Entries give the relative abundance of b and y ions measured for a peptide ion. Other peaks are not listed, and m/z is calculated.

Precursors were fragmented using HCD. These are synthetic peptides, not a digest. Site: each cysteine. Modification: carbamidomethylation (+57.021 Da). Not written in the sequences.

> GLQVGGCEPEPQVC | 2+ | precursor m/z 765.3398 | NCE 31
171.11 46 b2
179.05 100 y1
278.12 54 y2
299.17 73 b3
398.24 9 b4
406.18 6 y3
455.26 4 b5
503.23 91 y4
512.28 8 b6
672.31 9 b7
729.32 40 y6
801.36 9 b8
858.37 10 y7
898.41 10 b9
1027.45 21 b10
1075.42 2 y9
1132.44 2 y10
1231.51 1 y11
1252.56 4 b12
1351.63 1 b13

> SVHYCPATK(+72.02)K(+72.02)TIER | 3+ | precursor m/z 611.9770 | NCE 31
175.12 46 y1
187.11 4 b2
259.65 2 y4++
304.16 23 y2
324.17 24 b3
359.71 8 y5++
372.66 1 b6++
417.25 29 y3
459.77 14 y6++
487.23 9 b4
510.29 4 y7++
518.29 100 y4
558.76 1 b9++
594.34 6 y9++
647.26 1 b5
718.41 83 y5
824.41 1 y12++
916.40 1 b8
918.53 39 y6
1019.57 40 y7
1090.61 2 y8
1187.66 2 y9

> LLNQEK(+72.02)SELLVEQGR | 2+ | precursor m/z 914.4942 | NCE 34
175.12 15 y1
227.18 20 b2
232.14 16 y2
341.22 12 b3
360.20 34 y3
469.28 6 b4
489.24 58 y4
588.31 50 y5
598.32 7 b5
701.39 40 y6
798.44 3 b6
814.48 38 y7
943.52 30 y8
1014.51 6 b8
1030.55 100 y9
1127.59 2 b9
1230.67 72 y10
1359.71 49 y11
1487.77 12 y12
1601.81 14 y13